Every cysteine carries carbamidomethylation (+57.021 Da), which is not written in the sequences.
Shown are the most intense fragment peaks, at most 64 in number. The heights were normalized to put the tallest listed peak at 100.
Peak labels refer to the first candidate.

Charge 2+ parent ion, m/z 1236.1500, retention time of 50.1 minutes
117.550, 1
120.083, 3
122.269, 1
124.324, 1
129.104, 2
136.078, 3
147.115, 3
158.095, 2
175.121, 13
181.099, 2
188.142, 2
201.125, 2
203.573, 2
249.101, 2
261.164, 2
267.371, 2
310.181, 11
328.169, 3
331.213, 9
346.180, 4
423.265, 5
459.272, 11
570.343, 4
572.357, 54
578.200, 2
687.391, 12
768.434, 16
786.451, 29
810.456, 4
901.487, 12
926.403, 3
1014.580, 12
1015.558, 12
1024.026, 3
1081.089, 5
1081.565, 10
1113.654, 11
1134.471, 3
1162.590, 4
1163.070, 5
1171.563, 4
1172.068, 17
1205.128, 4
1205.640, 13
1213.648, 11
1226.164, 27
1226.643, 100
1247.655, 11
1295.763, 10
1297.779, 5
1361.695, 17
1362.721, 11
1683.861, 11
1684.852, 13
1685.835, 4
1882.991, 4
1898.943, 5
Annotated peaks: y1 +R = 175.121; y3 +GV = 331.213; y4 +Q = 459.272; y5 +L = 572.357; y6 +D = 687.391; y7 +V = 786.451; y8 +D = 901.487; y9 +L = 1014.580; y10 +V = 1113.654; b15 = 1685.835; y1-NH3 = 158.095; y7-H2O = 768.434
Top hit: AVQAVQAM(ox)NRICVLDVDLQGVR
Confidence: strong
Runners-up: none
Modified residues: oxidation on M8 | Molecular formula: C103H179N33O33S2 | Calculated mass: 2470.2784 Da | Precursor error: +2.8 ppm | Share of listed intensity explained: 33% | Bonds covered: 9 of 21 | Measured neutral mass: 2470.285 Da | Order not fixed by the main ion series: A1-C12, G20-V21

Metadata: Organism(s): Homo sapiens. These are HCD spectra.